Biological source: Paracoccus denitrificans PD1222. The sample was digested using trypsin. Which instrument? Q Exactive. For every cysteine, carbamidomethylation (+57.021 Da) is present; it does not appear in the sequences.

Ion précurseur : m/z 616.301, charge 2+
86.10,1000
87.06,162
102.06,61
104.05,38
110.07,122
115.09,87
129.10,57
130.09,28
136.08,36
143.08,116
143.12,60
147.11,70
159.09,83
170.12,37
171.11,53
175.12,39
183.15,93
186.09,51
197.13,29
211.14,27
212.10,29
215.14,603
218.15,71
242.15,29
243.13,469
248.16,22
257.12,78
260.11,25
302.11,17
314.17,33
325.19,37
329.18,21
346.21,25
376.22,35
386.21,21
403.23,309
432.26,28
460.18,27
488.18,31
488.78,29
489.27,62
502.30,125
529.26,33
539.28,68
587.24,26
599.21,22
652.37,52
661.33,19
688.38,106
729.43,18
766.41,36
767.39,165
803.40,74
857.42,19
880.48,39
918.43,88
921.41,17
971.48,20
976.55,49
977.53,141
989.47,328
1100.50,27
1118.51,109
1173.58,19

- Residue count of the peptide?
  Length: 11 residues.

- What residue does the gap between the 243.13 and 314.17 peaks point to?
  They sit 71.04 apart, and that matches alanine (A) (residue mass 71.04).

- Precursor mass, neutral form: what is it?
  1230.587 Da, obtained as 2 × (m/z − 1.00728).

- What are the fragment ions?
  147.11 [y1+ +K]; 218.15 [y2+ +A]; 346.21 [y3+ +Q]; 403.23 [y4+ +G]; 502.30 [y5+ +V]; 688.38 [y6+ +W]; 803.40 [y7+ +D]; 918.43 [y8+ +D]; 989.47 [y9+ +A]; 1118.51 [y10+ +E]; 243.13 [b2+ +IE]; 314.17 [b3+ +A]; 129.10 [y1-H2O+]; 130.09 [y1-NH3+]; 329.18 [y3-NH3+]; 386.21 [y4-NH3+]; 1100.50 [y10-H2O+]; 215.14 [a2+]; 186.09 [internal GQ]; 257.12 [internal GQA]; 302.11 [internal DW]; 488.18 [internal ADDW]; 86.10 [Imm-L/I]; 102.06 [Imm-E]; 159.09 [Imm-W]

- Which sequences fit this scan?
  - IEADDWVGQAK | almost certain